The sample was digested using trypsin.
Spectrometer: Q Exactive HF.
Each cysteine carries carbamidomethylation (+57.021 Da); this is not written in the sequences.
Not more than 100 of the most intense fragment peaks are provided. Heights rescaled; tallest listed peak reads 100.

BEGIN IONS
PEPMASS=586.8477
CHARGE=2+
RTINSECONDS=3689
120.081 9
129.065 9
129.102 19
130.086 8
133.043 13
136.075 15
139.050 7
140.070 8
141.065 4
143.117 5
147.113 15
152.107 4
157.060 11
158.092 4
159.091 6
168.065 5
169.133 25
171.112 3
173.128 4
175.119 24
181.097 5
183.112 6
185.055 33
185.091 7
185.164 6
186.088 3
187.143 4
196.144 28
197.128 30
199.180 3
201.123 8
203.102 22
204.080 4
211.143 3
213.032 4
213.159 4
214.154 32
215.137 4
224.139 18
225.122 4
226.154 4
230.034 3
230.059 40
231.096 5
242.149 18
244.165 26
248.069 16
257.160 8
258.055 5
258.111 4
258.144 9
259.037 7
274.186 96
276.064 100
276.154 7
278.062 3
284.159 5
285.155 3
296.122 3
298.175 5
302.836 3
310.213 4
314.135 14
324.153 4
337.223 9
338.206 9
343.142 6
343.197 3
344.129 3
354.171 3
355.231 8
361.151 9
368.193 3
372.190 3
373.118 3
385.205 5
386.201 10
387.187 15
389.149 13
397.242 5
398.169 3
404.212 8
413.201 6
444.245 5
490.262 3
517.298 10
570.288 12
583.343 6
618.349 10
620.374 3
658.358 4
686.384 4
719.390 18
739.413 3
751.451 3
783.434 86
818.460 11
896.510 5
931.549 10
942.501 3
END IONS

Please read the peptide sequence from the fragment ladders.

The 2+ precursor at m/z 586.8477 corresponds to a neutral mass of 1171.681 Da.

The y series is read from the C-terminus and starts from water plus a proton (19.018):
y1 147.113: +128.095 = K
y2 276.154: +129.041 = E
y3 404.212: +128.058 = Q
y4 517.298: +113.086 = L/I
y5 618.349: +101.051 = T
y6 719.390: +101.041 = T
y7 818.460: +99.070 = V
y8 931.549: +113.089 = L/I
Whole peptide (MH+) minus the last y ion: 241.14 = a gap consistent with L/I + Q

For the b series, read from the N-terminus and start from a proton (1.007):
b2 242.149: +241.142 = a gap consistent with L/I + Q
b3 355.231: +113.082 = L/I

Together the steps give [241.142 Da]LVTTLQEK, with each open stretch written as its mass. I and L are not distinguished.

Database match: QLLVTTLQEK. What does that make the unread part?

QL accounts for the 241.142 gap (calc. 241.143).
The whole peptide comes to 1171.681 Da, against 1171.681 measured.

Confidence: 99%
Interpreted peaks: 214.154 a2, 129.102 y1-H2O, 224.139 b2-H2O, 719.390 y6, 242.149 b2, 147.113 y1, 387.187 y3-NH3, 818.460 y7, 618.349 y5, 931.549 y8, 386.201 y3-H2O, 517.298 y4, 338.206 b3-NH3, 258.144 y2-H2O, 337.223 b3-H2O, 404.212 y3, 130.086 y1-NH3, 355.231 b3, 276.154 y2, 444.245 internal-TTLQ, 225.122 b2-NH3, 343.197 internal-TLQ
Likely also present: CDIPVPTDVR, charge 2, m/z 586.29; its peaks: 175.119 y1, 274.186 y2, 276.064 b2, 389.149 b3, 490.262 y4, 686.384 y6, 783.434 y7